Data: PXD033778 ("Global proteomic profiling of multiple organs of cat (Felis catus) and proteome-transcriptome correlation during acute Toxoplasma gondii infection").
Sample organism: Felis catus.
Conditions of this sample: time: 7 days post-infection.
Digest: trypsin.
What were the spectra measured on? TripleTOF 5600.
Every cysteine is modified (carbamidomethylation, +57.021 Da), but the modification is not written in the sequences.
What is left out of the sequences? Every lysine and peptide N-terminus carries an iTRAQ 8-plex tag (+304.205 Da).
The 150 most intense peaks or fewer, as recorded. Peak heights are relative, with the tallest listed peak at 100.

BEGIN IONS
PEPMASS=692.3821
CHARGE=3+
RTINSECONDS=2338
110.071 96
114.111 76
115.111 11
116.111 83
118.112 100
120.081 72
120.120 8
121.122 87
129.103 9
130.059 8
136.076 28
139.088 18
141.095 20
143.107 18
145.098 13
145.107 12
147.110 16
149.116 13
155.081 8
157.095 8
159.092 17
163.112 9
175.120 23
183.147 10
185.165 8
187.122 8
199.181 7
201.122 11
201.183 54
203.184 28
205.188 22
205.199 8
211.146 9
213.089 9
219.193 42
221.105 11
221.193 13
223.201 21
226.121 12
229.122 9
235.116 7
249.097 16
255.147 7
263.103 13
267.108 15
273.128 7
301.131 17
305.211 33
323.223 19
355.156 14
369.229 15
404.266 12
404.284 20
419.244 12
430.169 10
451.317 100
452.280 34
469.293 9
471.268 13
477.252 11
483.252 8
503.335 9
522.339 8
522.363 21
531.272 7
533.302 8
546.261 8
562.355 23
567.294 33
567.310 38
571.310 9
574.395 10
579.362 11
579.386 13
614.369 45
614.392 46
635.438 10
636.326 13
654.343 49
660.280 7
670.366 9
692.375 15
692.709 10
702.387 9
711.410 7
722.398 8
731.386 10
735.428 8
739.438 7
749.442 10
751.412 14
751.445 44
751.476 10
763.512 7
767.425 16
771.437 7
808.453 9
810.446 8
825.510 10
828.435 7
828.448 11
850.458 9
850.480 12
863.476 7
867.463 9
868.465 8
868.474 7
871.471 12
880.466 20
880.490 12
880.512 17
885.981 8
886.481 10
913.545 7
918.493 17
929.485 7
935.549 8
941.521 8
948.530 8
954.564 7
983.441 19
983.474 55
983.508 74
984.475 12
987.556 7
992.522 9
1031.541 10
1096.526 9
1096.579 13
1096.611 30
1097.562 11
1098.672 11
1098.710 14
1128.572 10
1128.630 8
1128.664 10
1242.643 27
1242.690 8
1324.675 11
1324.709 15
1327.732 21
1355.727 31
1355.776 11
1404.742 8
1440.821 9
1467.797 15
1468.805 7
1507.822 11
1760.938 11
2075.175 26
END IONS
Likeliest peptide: FDSLTDLVEHYK, 0.99
Elemental formula: C81[13C]14H147N21[15N]2O28
Matched intensity: 38%
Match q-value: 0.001
From protein: Tyrosine-protein phosphatase non-receptor type (PTPN11, A0ABI7YC72)
Residues: 187-198
Organism: Felis catus
Precursor neutral mass: 2074.124 Da
Residues whose order the peaks leave open: T5-D6
Peak assignments: imm(H) (110.071), reporter ion (114.111), reporter ion (115.111), reporter ion (116.111), reporter ion (118.112), reporter ion (120.120), reporter ion (121.122), imm(Y) (136.076), cleaved tag (305.211), y1 (451.317), b1 (452.280), b2 (567.310), y2 (614.392), b3-H2O (636.326), b3 (654.343), y9-H2O²⁺ (702.387), y9²⁺ (711.410), b10²⁺ (731.386), a4 (739.438), y3 (751.445), b4 (767.425), b5-H2O (850.458), y4-NH3 (863.476), y4 (880.490), b6 (983.508), b7 (1096.579), b9 (1324.709)